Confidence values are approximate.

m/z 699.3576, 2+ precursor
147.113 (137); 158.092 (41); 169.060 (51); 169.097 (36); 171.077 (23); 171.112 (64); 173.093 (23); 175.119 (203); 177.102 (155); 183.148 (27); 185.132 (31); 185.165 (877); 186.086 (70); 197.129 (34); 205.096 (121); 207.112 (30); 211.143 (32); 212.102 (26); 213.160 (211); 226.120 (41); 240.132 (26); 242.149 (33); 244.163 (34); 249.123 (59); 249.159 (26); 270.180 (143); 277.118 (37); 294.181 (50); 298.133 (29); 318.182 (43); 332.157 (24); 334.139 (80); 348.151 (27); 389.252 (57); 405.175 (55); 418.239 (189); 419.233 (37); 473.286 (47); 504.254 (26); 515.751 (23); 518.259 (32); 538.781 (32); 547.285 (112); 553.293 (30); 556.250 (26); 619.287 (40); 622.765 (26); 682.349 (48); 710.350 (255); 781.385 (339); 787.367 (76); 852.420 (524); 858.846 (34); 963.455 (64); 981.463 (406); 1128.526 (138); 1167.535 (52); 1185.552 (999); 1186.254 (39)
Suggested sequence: VIGFEAAYEGSVR
Chance of being right: 0.99
Chemical formula: C63H96N16O20
Theoretical neutral mass: 1396.6987 Da
Mass error: +1.4 ppm
Matched intensity: 79%
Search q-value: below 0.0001
Taxon: Cupriavidus metallidurans
Explained peaks:
y1	175.119
y4	418.239
y5	547.285
y6	710.350
y7	781.385
y8	852.420
y9	981.463
y10	1128.526
y11	1185.552
b2	213.160
b3	270.180
y1-NH3	158.092
y9-H2O	963.455
y10-NH3(2+)	556.250
y11-H2O	1167.535
a2	185.165
internal IG	171.112
internal GF-CO	177.102
internal GF	205.096
internal FE-CO	249.123
internal FE	277.118
internal IGF	318.182
internal GFE	334.139
internal GFEA	405.175

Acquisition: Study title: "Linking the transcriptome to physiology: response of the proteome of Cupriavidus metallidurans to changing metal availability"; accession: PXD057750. Biological source: Cupriavidus metallidurans CH34. Experimental condition: medium: Tris-buffered mineral salt medium with sodium gluconate. Protein cleavage by trypsin. Instrument: Orbitrap Exploris 480; fragmentation: HCD.